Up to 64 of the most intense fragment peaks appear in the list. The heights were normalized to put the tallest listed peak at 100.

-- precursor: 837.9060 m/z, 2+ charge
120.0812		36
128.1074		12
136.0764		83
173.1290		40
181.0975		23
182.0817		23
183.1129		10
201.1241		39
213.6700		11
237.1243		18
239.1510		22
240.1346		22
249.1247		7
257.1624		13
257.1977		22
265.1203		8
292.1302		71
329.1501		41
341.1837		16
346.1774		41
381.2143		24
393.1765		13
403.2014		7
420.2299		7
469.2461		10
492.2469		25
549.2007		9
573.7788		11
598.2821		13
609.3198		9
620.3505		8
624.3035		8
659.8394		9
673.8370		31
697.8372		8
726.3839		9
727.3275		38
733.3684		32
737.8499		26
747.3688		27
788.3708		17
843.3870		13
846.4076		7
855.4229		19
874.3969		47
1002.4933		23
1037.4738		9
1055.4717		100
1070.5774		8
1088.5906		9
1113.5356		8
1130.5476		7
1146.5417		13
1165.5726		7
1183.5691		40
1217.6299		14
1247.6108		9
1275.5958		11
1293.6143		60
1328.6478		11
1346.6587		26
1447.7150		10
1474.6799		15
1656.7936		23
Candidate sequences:
1) VTYQKPDKQEEFY [99%]
Modified residues: none; Calculated monoisotopic mass: 1673.7937 Da; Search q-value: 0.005; Taxon: Homo sapiens; Precursor neutral mass: 1673.797 Da
Peak annotations:
120.0812	imm F
136.0764	imm Y
173.1290	a2
182.0817	y1
183.1129	b2-H2O
201.1241	b2
237.1243	internal TY-CO
257.1624	internal QK
265.1203	internal TY
292.1302	internal YQ
329.1501	y2
341.1837	internal KPD
346.1774	b3-H2O
393.1765	internal TYQ
492.2469	b4
598.2821	internal PDKQE
609.3198	b10++
620.3505	b5
673.8370	b11++
727.3275	internal PDKQEE
737.8499	y11++
747.3688	b12++
788.3708	y12++
843.3870	y6
1037.4738	y8-H2O
1055.4717	y8
1070.5774	b9-H2O
1088.5906	b9
1165.5726	y9-H2O
1183.5691	y9
1217.6299	b10
1293.6143	y10-H2O
1328.6478	b11-H2O
1346.6587	b11
1474.6799	y11

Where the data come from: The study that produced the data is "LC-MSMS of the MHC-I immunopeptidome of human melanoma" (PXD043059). Organism(s): Homo sapiens. Experimental condition: extract: MHC class I immunoprecipitated peptides. Keep in mind that nobody digested this sample with a protease before measuring it. Instrument = orbitrap.